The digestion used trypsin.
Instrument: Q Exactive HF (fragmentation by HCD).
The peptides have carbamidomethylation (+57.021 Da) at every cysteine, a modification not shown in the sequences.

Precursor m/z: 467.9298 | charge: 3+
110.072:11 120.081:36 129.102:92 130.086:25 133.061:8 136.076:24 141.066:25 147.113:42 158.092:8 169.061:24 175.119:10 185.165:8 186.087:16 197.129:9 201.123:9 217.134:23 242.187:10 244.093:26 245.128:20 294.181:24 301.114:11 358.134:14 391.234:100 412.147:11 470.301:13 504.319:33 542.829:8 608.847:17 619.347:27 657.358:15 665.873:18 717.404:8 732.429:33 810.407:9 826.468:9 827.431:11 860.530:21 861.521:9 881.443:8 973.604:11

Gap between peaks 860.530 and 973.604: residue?
Observed difference: 113.074. Matching residue: leucine or isoleucine (L/I). Residue mass: 113.084.

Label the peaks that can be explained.
120.08 -> immonium F, 129.10 -> y1-H2O, 130.09 -> y1-NH3, 147.11 -> y1, 158.09 -> a2, 169.06 -> b2-NH3, 186.09 -> b2, 217.13 -> internal PF-CO, 242.19 -> internal LK, 244.09 -> internal DQ, 245.13 -> internal PF, 294.18 -> y2, 301.11 -> b3, 358.13 -> internal NDQ, 391.23 -> y3, 412.15 -> b4-NH3, 504.32 -> y4, 542.83 -> y9-NH3++, 608.85 -> y10++, 619.35 -> y5, 657.36 -> y11-NH3++, 665.87 -> y11++, 732.43 -> y6, 860.53 -> y7, 881.44 -> b8-NH3, 973.60 -> y8

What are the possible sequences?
{"ANDQLKIDIPFK": "99%"}

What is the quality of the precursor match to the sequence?
Since the calculated m/z is 467.9294, the error works out to +0.9 ppm.